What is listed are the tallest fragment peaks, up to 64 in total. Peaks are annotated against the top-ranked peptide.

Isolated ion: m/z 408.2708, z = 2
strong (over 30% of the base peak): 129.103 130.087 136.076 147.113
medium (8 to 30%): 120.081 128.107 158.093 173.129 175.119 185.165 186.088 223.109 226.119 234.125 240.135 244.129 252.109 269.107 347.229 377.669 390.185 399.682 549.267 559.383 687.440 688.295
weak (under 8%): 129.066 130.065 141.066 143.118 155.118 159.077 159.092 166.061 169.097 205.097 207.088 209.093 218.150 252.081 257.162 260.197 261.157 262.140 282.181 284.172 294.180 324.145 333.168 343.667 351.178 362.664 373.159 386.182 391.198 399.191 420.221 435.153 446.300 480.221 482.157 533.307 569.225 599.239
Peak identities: y1-H2O+ = 129.103, y1+ = 147.113, y1-NH3+ = 130.087, b2-NH3+ = 240.135, y3+ = 347.229, y5+ = 559.383, y6+ = 687.440, y2+ = 260.197, y4+ = 446.300, b2+ = 257.162
Best hit: KQIVSIK
Certainty: 99%
Molecular formula: C37H70N10O10; Calculated monoisotopic mass: 814.5276 Da; Error: -0.7 ppm; Intensity explained: 36%

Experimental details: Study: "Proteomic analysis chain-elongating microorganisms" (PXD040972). A chain-elongating enrichment culture dominated by Clostridium kluyveri was grown in batch bioreactors with ethanol as the only substrate (or with added acetate or butyrate) to test whether the catabolic stoichiometry shifts, for example to direct ethanol-to-hexanoate conversion. Whole-cell shotgun proteomics compared biomass from the inoculum with samples taken at the start of later metabolic phases of the ethanol-only batch, each injected in technical replicate. Recorded for this sample: organism: Clostridium kluyveri-dominated enrichment culture; material: cell pellet; medium: mineral medium. enzyme=trypsin. Data were collected with HCD fragmentation on Q Exactive.